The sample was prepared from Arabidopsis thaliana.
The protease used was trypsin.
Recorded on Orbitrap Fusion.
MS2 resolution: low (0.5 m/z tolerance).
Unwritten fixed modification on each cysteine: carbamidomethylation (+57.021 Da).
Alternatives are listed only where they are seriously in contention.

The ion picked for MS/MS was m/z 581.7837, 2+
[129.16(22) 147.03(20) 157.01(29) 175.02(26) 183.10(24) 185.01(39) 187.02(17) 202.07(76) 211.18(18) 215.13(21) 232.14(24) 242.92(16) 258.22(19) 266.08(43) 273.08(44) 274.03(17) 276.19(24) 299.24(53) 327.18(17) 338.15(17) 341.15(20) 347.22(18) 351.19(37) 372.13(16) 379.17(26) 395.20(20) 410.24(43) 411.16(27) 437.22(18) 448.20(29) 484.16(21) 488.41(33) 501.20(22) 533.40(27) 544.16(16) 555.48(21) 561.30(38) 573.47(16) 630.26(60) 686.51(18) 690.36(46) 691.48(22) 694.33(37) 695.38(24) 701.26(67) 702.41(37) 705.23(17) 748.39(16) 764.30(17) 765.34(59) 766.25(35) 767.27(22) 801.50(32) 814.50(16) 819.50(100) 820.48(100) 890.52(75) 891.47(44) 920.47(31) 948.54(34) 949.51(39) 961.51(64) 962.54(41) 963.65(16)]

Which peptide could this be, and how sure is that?
SNAAEEITAEK [confident]

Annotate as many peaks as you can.
* 129.16 = y1-H2O
* 147.03 = y1
* 185.01 = b2-NH3
* 202.07 = b2
* 273.08 = b3
* 276.19 = y2
* 327.18 = b4-NH3
* 347.22 = y3
* 410.24 = y7(2+)
* 448.20 = y4
* 561.30 = y5
* 690.36 = y6
* 691.48 = y6 iso1
* 819.50 = y7
* 890.52 = y8
* 891.47 = y8 iso1
* 961.51 = y9
* 962.54 = y9 iso1

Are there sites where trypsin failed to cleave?
None.

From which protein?
tRNA-dihydrouridine(47) synthase [NAD(P)(+)]-like (At4g38890, Q9T0J6), residues 212 to 222 (shared; other genes: 2).

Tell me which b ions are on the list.
b2 and b3.